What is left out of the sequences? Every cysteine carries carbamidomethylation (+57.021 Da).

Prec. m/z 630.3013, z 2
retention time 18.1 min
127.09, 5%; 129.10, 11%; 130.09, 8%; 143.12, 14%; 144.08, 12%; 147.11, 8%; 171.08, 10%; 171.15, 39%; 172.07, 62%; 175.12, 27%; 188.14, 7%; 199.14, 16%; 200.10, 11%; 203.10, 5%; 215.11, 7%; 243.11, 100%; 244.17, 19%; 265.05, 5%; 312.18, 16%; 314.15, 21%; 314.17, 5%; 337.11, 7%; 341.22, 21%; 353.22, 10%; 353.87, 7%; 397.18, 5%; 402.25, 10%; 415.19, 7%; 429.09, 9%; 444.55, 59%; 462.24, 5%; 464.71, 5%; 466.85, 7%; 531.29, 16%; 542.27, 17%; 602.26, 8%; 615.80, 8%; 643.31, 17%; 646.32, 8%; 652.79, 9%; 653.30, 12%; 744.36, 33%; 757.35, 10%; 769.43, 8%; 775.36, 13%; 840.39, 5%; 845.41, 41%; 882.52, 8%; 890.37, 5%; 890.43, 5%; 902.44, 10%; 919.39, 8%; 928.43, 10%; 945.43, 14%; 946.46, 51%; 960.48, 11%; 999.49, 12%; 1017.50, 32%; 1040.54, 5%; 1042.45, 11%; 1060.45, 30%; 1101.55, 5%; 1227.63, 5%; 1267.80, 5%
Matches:
1. [Carbamyl]-GAAATTTTTEHR (prob. 99%)
PTMs: carbamylation on the N-terminus | Molecular formula: C49H82N18O21 | Calculated mass: 1258.5902 Da | Bond coverage: 9 of 11 | Precursor neutral mass: 1258.588 Da | Order not shown by the fragments: G1-A2, T9-E10
Fragment annotation: a2 (144.08) | b2 (172.07) | y1 (175.12) | internal TT (203.10) | a3 (215.11) | b3 (243.11) | y2 (312.18) | b4 (314.15) | b5-H2O (397.18) | b5 (415.19) | y4 (542.27) | y5 (643.31) | y6 (744.36) | y7 (845.41) | y8 (946.46) | y9-H2O (999.49) | y9 (1017.50)

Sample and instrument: Derived from Homo sapiens. Recorded for this sample: clinical group: histologically normal; time: adult; material: heart; extract: basic reversed-phase peptide fractionation; method: basic reversed-phase fractionation, LTQ Orbitrap Elite; fraction: 17. Proteins were cut into peptides with trypsin. The data were collected using HCD fragmentation.